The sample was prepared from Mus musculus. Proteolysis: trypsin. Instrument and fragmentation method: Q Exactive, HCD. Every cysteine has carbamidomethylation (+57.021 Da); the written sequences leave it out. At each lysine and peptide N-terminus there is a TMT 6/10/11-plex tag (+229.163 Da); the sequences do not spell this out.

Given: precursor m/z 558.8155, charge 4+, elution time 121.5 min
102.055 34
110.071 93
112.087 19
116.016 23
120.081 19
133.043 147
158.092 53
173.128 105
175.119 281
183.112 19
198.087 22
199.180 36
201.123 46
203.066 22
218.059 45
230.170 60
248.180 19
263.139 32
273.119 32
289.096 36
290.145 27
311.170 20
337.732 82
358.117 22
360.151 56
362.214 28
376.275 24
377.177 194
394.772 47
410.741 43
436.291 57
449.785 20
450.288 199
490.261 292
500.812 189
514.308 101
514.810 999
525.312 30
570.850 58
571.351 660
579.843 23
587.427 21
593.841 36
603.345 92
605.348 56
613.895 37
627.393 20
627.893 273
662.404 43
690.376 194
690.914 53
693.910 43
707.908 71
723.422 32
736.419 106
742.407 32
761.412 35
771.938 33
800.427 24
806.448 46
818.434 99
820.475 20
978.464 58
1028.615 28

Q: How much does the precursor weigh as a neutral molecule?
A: With 1.00728 as the proton mass, (m/z − 1.00728) × 4 = 2231.233 Da.

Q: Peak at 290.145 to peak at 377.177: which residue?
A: With a residue mass of 87.032, serine (S) matches the gap of 87.032.

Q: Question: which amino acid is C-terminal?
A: Arginine, symbol R.

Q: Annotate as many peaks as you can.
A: 175.119 -> y1 +R, 290.145 -> y2 +D, 377.177 -> y3 +S, 490.261 -> y4 +I, 603.345 -> y5 +L, 690.376 -> y6 +S, 761.412 -> y7 +A, 818.434 -> y8 +G, 978.464 -> y9 +C, 587.427 -> b1 +K, 337.732 -> b2 2+ +S, 450.288 -> b4 2+ +PQ, 1028.615 -> b5 +E, 514.810 -> b5 2+, 571.351 -> b6 2+ +L, 627.893 -> b7 2+ +L, 707.908 -> b8 2+ +C, 736.419 -> b9 2+ +G, 771.938 -> b10 2+ +A, 158.092 -> y1-NH3, 273.119 -> y2-NH3, 360.151 -> y3-NH3, 800.427 -> y8-H2O, 806.448 -> b11-H2O 2+, 173.128 -> int SL-CO, 183.112 -> int SL-H2O, 201.123 -> int SL, 203.066 -> int SD, 218.059 -> int CG, 289.096 -> int CGA, 102.055 -> imm. E, 112.087 -> imm. R-NH3, 133.043 -> imm. C(cam), 230.170 -> whole tag

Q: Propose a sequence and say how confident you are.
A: KSPQELLCGASLISDR - 0.99

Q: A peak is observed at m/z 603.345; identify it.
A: m/z 603.345 is identified as y5, representing the last 5 residues (LISDR), charge 1+.

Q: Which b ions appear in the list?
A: b1, b2, b4, b5, b6, b7, b8, b9 and b10.

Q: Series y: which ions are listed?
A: y1, y2, y3, y4, y5, y6, y7, y8 and y9.